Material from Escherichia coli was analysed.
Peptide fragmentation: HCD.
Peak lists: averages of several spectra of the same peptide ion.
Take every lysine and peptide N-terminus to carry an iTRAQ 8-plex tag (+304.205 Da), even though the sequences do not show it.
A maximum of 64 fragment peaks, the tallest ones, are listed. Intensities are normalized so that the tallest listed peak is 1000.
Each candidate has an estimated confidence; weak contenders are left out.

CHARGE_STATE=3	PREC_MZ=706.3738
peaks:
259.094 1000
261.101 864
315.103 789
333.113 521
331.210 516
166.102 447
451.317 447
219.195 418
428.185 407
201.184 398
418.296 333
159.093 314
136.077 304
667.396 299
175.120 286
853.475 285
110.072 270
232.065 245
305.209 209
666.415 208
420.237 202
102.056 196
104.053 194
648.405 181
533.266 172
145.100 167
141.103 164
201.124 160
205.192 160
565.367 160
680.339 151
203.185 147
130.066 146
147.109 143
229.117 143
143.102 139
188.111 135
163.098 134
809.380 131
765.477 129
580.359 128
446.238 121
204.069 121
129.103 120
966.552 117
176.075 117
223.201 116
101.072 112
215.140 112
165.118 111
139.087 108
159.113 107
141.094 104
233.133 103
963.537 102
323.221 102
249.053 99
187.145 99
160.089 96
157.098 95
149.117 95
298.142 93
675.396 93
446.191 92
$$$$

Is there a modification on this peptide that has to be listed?
Yep: deamidation on N13.

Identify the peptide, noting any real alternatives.
1. LFTVESVDLEFSN[Deamidated]GVR, 0.99

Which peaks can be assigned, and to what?
102.056 [immonium E] | 175.120 [y1] | 305.209 [cleaved tag] | 331.210 [y3] | 418.296 [b1] | 446.238 [y4] | 533.266 [y5] | 565.367 [b2] | 648.405 [b3-H2O] | 666.415 [b3] | 680.339 [y6] | 765.477 [b4] | 809.380 [y7] | 963.537 [b6-H2O]

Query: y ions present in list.
y1, y3, y4, y5, y6 and y7.